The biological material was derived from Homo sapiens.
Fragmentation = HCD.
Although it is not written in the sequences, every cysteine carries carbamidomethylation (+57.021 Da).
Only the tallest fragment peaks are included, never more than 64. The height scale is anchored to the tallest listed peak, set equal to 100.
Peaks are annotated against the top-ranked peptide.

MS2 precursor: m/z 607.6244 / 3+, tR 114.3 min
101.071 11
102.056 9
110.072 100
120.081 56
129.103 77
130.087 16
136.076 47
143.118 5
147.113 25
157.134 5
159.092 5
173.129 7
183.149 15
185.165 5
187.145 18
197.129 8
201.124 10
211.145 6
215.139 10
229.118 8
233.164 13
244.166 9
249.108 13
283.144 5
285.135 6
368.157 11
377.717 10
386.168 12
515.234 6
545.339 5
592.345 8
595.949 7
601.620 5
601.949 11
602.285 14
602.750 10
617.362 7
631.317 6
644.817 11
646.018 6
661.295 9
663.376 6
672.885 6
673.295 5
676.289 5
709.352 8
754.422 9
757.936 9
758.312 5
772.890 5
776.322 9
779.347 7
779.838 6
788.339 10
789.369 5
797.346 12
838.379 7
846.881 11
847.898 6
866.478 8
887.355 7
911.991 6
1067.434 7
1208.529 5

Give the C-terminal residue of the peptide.
Glutamate, written E.

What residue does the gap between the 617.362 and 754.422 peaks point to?
The gap amounts to 137.060; the matching residue is histidine (H) at residue mass 137.059.

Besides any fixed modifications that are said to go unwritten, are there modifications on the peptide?
The answer is no.

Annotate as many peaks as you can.
y2 +TE at 249.108; y3 +H at 386.168; y6 +GAF at 661.295; y7 +D at 776.322; y9 +YQ at 1067.434; y10^2 +H at 602.750; y11^2 +F at 676.289; y13^2 +EL at 797.346; y14^2 +V at 846.881; b5 at 617.362; b6 +H at 754.422; b6^2 at 377.717; b11^2 at 644.817; y3-18 at 368.157; y4-18 at 515.234; y7-18 at 758.312; y8-17 at 887.355; y13-18^2 at 788.339; y14-17^2 at 838.379; b2-17 at 211.145; b12-18^2 at 709.352; precursor-18^3 at 601.620; precursor-17^3 at 601.949; int. VE-28 at 201.124; int. VE at 229.118; int. FH at 285.135; imm. Q at 101.071; imm. E at 102.056; imm. H at 110.072; imm. F at 120.081; imm. Y at 136.076; precursor-17^3 iso1 at 602.285

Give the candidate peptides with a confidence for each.
KVELFHYQDGAFHTE (0.99)

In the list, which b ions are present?
b5, b6 and b11.